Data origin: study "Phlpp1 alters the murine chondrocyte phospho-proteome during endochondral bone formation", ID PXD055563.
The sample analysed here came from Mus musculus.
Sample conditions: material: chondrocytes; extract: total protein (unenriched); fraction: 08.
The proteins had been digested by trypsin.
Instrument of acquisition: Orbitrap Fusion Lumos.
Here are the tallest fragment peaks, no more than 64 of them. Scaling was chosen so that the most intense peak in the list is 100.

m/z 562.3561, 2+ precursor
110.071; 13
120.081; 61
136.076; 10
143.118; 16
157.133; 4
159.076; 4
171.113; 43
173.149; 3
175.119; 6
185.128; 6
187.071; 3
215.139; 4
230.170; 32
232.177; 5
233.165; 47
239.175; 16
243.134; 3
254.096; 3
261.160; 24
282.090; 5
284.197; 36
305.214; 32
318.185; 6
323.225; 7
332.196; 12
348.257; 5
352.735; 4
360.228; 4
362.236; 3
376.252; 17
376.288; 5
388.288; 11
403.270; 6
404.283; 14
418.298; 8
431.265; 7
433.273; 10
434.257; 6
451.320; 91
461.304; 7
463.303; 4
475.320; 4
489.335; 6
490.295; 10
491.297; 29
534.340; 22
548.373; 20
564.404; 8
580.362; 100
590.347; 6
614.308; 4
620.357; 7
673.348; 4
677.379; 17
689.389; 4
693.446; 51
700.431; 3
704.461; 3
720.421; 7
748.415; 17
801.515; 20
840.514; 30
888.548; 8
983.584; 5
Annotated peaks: {"y1": 451.320, "y2": 580.362, "y3": 693.446, "y4": 840.514, "b2": 171.113, "b3": 284.197, "b4": 431.265, "a2": 143.118, "a4": 403.270, "internal-AI-28": 157.133, "internal-AI": 185.128, "internal-IE-28": 215.139, "internal-IF-28": 233.165, "internal-IE": 243.134, "internal-IF": 261.160, "internal-AIF": 332.196, "immonium F": 120.081, "cleaved tag": 305.214}
Leading candidate: VAIFIEK(tmtpro)
Chance of being right: 0.95
Modified residues: a TMTpro tag on K7
Chemical formula: C48[13C]7H91N9[15N]2O13
Calculated monoisotopic mass: 1122.6973 Da
Matched intensity: 58%
Bonds covered: 5 of 6
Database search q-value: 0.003
Observed mass: 1122.698 Da
Residues the ladder does not order: V1-A2